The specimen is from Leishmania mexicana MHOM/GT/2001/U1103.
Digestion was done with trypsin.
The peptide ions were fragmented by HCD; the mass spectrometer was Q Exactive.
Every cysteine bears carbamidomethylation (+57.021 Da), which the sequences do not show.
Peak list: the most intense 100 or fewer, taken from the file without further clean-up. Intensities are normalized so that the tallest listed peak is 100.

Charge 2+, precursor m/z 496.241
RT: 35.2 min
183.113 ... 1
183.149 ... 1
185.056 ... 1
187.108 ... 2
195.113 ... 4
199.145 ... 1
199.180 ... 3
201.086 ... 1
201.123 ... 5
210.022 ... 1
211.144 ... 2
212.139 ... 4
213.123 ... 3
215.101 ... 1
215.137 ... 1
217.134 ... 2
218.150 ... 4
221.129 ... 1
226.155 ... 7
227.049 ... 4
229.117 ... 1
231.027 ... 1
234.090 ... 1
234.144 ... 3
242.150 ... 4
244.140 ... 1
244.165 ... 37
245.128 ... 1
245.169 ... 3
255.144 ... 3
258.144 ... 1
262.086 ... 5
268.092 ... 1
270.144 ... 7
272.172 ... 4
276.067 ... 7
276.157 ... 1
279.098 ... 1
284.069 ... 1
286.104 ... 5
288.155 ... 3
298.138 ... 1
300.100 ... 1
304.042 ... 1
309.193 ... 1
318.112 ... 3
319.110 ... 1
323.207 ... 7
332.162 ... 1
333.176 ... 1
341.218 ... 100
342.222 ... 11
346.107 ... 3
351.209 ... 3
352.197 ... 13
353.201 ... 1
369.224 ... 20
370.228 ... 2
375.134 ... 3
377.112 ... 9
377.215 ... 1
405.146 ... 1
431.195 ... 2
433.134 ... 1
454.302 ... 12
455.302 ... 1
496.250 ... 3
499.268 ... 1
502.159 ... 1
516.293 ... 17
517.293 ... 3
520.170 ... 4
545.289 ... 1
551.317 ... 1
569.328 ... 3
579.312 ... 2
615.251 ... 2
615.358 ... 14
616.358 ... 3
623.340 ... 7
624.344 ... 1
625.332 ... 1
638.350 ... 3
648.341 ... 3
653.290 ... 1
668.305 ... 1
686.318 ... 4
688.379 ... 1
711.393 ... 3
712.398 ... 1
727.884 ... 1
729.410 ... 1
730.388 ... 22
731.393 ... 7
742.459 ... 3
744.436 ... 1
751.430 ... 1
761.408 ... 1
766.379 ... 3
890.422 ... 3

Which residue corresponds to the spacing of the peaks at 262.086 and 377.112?
Gap 115.026: aspartate (D), residue mass 115.027.

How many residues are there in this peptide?
Residue count: 8.

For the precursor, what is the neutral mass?
It comes to 990.467 Da, via (m/z − 1.00728) × 2.

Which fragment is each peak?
[(272.17, "y2 +PR"), (369.22, "y3 +P"), (516.29, "y4 +F"), (615.36, "y5 +V"), (730.39, "y6 +D"), (890.42, "y7 +C"), (262.09, "b2 +TC"), (377.11, "b3 +D"), (255.14, "y2-NH3"), (352.20, "y3-NH3"), (499.27, "y4-NH3"), (234.09, "a2"), (375.13, "CDV internal"), (353.20, "y3-NH3 iso1"), (370.23, "y3 iso1"), (517.29, "y4 iso1"), (616.36, "y5 iso1"), (731.39, "y6 iso1")]

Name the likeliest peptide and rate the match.
1. TCDVFPPR (confidence 90%)

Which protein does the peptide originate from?
Cilia- and flagella-associated protein 45 (LMXM_10_1150, E9ANC5), residues 8 to 15.

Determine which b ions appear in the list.
b2 and b3.